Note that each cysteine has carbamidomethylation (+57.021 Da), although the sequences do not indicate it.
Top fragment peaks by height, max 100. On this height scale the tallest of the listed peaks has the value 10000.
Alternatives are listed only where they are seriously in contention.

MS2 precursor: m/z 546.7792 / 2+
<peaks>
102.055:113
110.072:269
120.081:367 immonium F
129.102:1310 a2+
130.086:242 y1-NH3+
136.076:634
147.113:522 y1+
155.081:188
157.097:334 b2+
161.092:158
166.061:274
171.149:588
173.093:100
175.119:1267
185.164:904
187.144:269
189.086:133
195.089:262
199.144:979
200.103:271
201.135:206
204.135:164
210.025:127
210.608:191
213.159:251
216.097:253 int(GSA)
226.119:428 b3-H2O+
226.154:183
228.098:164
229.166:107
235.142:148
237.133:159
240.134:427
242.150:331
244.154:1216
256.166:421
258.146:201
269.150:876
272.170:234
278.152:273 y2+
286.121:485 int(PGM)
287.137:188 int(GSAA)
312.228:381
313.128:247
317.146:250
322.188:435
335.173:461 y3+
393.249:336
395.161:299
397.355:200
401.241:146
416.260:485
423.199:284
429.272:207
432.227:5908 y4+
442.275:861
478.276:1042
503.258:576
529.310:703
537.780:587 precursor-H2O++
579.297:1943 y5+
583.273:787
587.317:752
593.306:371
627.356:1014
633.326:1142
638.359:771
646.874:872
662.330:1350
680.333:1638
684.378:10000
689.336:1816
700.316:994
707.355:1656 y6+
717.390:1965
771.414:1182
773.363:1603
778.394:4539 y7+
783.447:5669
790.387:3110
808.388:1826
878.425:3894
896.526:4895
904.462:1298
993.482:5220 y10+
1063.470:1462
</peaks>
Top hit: VGSAAQFPGMK (high)
Chemical formula: C48H77N13O14S
Explained intensity: 27%
Protein match: ATP synthase subunit alpha (atpA, Q96550)
Residues: 437-447
Measured neutral mass: 1091.544 Da

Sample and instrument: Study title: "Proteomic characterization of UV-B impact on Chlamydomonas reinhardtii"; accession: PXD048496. The sample derives from Chlamydomonas reinhardtii. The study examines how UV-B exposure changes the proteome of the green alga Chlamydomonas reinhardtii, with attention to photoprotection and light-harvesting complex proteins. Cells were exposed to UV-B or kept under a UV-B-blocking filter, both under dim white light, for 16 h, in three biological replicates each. Cells disrupted with glass beads; membrane-enriched pellet solubilized in SDS/Laemmli, stacked in NuPAGE gel, in-gel trypsin digestion; nanoLC-MS/MS on a C18 column with 120-min gradient, Q Exactive HF, label-free. The sample: material: cells, membrane-enriched pellet; treatment: control (UV-B blocked); time: 16 h; medium: High Salt Medium. Protease used: trypsin. Acquisition was done on Q Exactive HF.